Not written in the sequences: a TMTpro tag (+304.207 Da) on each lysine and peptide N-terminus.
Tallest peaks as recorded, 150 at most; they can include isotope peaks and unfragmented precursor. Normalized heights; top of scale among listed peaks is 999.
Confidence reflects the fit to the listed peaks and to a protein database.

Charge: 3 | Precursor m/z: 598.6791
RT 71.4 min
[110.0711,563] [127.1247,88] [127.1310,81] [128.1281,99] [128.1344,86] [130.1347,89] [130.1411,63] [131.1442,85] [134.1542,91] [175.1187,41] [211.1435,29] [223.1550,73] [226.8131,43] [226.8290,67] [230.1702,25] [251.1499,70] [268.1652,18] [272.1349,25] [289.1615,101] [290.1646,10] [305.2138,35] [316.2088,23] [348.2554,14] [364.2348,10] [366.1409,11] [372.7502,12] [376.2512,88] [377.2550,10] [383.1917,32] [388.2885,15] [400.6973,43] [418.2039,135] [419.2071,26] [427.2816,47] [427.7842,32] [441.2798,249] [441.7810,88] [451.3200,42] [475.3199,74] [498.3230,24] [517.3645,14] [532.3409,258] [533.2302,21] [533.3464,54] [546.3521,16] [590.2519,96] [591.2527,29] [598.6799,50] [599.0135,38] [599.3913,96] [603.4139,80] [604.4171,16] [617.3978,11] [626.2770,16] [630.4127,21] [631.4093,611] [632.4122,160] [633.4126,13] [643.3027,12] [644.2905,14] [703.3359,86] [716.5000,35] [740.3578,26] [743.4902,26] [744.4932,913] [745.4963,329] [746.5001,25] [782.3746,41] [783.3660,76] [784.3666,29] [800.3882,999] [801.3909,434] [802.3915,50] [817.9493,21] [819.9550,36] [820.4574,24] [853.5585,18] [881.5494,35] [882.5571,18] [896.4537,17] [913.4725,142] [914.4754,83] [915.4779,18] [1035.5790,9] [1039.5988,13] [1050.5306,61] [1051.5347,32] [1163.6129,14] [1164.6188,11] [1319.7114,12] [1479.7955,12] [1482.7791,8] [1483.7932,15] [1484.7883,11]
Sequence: AVGVLHLPLGDENR, probability 99%
Formula: C73[13C]7H133N21[15N]2O23
Precursor mass error: +1.9 ppm
Matched intensity: 91%
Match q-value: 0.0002
Precursor neutral mass: 1793.015 Da
Stretches of unproven order: none
Matched peaks:
175.1187  y1
289.1615  y2
418.2039  y3
533.2302  y4
590.2519  y5
703.3359  y6
800.3882  y7
400.6973  y7^2
913.4725  y8
1050.5306  y9
1163.6129  y10
1319.7114  y12
376.2512  b1
475.3199  b2
532.3409  b3
631.4093  b4
744.4932  b5
881.5494  b6
441.2798  b6^2
546.3521  b8^2
272.1349  y2-NH3
782.3746  y7-H2O
783.3660  y7-NH3
896.4537  y8-NH3
348.2554  a1
603.4139  a4
716.5000  a5
853.5585  a6
598.6799  parent^3
211.1435  internal LP
223.1550  internal LH-CO
251.1499  internal LH
268.1652  internal PLG
364.2348  internal LHL
383.1917  internal PLGD
626.2770  internal PLGDEN
110.0711  H immonium
305.2138  tag ion
127.1247  reporter
127.1310  reporter
128.1281  reporter
128.1344  reporter
130.1347  reporter
130.1411  reporter
131.1442  reporter
134.1542  reporter
290.1646  y2 isotope
377.2550  b1 isotope
419.2071  y3 isotope
441.7810  b6^2 isotope
533.3464  b3 isotope
591.2527  y5 isotope
599.0135  parent^3 isotope
604.4171  a4 isotope
632.4122  b4 isotope
633.4126  b4 2nd isotope
745.4963  b5 isotope
746.5001  b5 2nd isotope
784.3666  y7-NH3 isotope
801.3909  y7 isotope
802.3915  y7 2nd isotope
882.5571  b6 isotope
914.4754  y8 isotope
915.4779  y8 2nd isotope
1051.5347  y9 isotope
1164.6188  y10 isotope

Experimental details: Protease used: trypsin. Acquired on Orbitrap Fusion Lumos.